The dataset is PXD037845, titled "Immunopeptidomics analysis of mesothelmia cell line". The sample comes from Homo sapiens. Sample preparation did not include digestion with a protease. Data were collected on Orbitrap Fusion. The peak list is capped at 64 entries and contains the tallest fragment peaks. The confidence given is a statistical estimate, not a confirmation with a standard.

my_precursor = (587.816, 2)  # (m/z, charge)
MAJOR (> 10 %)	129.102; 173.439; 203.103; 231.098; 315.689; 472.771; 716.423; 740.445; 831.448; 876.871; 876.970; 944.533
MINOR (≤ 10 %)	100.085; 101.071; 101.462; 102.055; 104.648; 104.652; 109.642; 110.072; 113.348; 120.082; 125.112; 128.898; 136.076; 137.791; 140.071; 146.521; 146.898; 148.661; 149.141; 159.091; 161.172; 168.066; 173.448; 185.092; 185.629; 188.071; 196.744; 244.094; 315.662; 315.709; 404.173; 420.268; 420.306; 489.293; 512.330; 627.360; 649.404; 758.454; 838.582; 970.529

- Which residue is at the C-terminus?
  W, that is, tryptophan.

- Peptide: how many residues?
  The peptide is 9 residues long.

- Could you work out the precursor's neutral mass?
  It is 1173.617 Da, since (m/z − 1.00728) × 2 gives that value.

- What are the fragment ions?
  {"y7": 944.533, "y6": 831.448, "y5": 716.423, "b2": 231.098, "a2": 203.103, "y7++": 472.771, "b8": 970.529, "y3": 489.293, "QVRK internal": 512.330, "immonium W": 159.091, "DQ internal": 244.094, "immonium E": 102.055, "immonium Q": 101.071}

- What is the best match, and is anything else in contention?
  TELDQVRKW, 0.99